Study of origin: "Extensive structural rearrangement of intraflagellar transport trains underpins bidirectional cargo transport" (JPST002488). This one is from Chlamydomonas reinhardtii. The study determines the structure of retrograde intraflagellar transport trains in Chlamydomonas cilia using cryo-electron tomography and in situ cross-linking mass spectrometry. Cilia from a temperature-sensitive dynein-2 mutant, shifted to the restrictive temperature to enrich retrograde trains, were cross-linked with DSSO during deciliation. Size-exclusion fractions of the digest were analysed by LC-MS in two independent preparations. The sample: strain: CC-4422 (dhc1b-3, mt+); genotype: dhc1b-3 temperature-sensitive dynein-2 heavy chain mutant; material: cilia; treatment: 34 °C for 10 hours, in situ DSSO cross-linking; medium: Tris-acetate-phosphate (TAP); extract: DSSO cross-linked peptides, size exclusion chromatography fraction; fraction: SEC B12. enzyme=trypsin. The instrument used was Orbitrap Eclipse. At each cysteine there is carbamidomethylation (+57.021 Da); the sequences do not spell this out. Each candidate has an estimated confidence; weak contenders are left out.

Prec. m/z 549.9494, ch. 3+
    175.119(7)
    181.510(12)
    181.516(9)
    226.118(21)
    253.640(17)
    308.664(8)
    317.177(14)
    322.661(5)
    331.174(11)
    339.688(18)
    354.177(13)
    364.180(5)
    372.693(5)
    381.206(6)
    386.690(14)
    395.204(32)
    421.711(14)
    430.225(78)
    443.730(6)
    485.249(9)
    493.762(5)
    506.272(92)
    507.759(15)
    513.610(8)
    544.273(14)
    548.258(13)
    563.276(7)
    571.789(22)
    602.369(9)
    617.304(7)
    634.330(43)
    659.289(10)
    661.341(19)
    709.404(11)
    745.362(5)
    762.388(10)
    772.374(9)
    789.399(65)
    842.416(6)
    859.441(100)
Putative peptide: GPQHQLQPQQPAYR
Confidence: 99%
Also possible: none
Mods: none
Formula: C72H110N24O21
Theoretical neutral mass: 1646.8277 Da
Matched intensity: 83%
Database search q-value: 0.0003
Precursor neutral mass: 1646.826 Da
Residues the ladder does not order: G1-Q5, P11-Y13
Labelled peaks:
- y1, 175.12
- int PQ, 226.12
- y4^2, 253.64
- b6-NH3^2, 322.66
- b6^2, 331.17
- int QPQ, 354.18
- b7-NH3^2, 386.69
- b7^2, 395.20
- y7-NH3^2, 421.71
- y7^2, 430.23
- b8^2, 443.73
- y4, 506.27
- b9^2, 507.76
- p-NH3^3, 544.27
- b5, 548.26
- b10-NH3^2, 563.28
- b10^2, 571.79
- y5-NH3, 617.30
- y5, 634.33
- b6, 661.34
- y6-NH3, 745.36
- y6, 762.39
- b7-NH3, 772.37
- b7, 789.40
- y7-NH3, 842.42
- y7, 859.44